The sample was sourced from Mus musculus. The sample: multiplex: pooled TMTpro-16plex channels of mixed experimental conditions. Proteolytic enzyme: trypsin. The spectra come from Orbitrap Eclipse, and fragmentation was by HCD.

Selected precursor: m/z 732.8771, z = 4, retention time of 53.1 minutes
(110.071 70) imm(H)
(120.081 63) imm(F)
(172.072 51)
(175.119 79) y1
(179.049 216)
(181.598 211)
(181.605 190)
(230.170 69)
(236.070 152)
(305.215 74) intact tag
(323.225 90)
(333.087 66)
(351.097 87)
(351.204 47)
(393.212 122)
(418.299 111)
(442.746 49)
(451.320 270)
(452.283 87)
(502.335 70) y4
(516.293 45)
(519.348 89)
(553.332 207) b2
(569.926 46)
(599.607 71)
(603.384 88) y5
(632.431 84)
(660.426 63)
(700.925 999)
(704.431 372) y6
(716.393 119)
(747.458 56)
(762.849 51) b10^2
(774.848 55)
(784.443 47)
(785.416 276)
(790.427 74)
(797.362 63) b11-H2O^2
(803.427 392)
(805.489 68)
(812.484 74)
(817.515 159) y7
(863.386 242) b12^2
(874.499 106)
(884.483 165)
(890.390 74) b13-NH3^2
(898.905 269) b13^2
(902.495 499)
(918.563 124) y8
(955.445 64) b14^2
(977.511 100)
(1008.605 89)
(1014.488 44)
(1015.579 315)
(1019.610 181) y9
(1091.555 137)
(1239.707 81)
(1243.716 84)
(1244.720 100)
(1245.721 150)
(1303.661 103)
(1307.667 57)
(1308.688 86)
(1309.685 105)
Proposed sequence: (tmtpro)-TFHETLNC(cam)C(cam)GSNALTTLTTTILR
Posterior probability: 0.98
Alternatives: none found
PTMs: a TMTpro tag on the N-terminus, carbamidomethylation on C8 and carbamidomethylation on C9
Theoretical neutral mass: 2927.4806 Da
Error: -0.4 ppm
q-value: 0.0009
Protein match: CD81 antigen (Cd81, P35762)
Protein's organism: Mus musculus
Measured neutral mass: 2927.479 Da